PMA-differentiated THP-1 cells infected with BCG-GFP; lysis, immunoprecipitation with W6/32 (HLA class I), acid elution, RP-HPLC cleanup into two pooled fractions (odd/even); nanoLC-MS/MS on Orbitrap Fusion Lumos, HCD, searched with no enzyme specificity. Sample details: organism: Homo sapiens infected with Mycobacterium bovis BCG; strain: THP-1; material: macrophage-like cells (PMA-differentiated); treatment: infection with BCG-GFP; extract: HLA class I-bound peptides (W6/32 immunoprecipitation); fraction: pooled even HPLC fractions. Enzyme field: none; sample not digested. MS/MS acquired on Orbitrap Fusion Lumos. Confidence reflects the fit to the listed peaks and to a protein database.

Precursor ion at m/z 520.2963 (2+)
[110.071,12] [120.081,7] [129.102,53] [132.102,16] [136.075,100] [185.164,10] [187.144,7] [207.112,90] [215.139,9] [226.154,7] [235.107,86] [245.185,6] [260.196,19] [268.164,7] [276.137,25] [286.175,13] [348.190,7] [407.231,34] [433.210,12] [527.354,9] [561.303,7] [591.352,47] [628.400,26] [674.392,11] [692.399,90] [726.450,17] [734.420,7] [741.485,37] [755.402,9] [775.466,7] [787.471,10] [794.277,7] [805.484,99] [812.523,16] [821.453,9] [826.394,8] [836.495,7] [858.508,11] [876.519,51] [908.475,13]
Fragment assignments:
132.102	y1 +L
260.196	y2 +K
407.231	y3 +M(+15.99)
591.352	y5 +AI
692.399	y6 +T
805.484	y7 +L
876.519	y8 +A
235.107	b2 +YA
348.190	b3 +L
527.354	y5-CH4SO
628.400	y6-CH4SO
674.392	y6-H2O
741.485	y7-CH4SO
787.471	y7-H2O
812.523	y8-CH4SO
858.508	y8-H2O
207.112	a2
187.144	int. LT-CO
215.139	int. LT
268.164	int. ALT-H2O
276.137	int. M(+15.99)K
286.175	int. ALT
433.210	int. TAIM(+15.99)
136.075	imm Y
Interpretation: YALTAIM(+15.99)KL
Assignment confidence: possible, 60%
Other contenders: YALTALM(+15.99)KL, possible, 40%
Neutral mass: 1038.578 Da